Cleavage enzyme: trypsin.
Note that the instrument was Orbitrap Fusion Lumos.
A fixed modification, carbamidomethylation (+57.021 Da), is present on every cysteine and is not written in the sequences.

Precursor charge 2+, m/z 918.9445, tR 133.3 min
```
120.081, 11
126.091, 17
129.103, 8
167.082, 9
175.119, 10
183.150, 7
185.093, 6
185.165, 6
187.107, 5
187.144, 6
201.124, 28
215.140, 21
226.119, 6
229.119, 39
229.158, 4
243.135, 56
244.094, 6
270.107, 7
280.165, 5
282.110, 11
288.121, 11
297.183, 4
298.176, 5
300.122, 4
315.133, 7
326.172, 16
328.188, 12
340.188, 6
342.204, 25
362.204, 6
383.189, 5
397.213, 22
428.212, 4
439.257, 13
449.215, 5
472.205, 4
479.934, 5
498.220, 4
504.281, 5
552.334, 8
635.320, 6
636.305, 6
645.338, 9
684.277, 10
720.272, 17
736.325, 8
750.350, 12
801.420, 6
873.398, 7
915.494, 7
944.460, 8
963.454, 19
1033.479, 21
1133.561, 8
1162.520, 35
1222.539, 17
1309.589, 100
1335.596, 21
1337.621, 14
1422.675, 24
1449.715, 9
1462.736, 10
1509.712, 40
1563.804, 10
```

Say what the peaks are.
175.119 y(1), 645.338 y(6), 1033.479 y(9), 1162.520 y(10), 1309.589 y(11), 1422.675 y(12), 1509.712 y(13), 229.119 b(2), 328.188 b(3), 397.213 b(4)-H2O, 201.124 a(2), 187.107 internal VS, 120.081 imm. F

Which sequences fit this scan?
DLVSIFEDCLNAAVDR - very high

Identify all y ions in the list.
y1, y6, y9, y10, y11, y12 and y13.

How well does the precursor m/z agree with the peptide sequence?
Taking 918.9435 as the calculated m/z, the error equals +1.1 ppm.

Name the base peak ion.
At m/z 1309.589 the ion is y(11), which denotes the last 11 residues (FEDCLNAAVDR), charge 1+.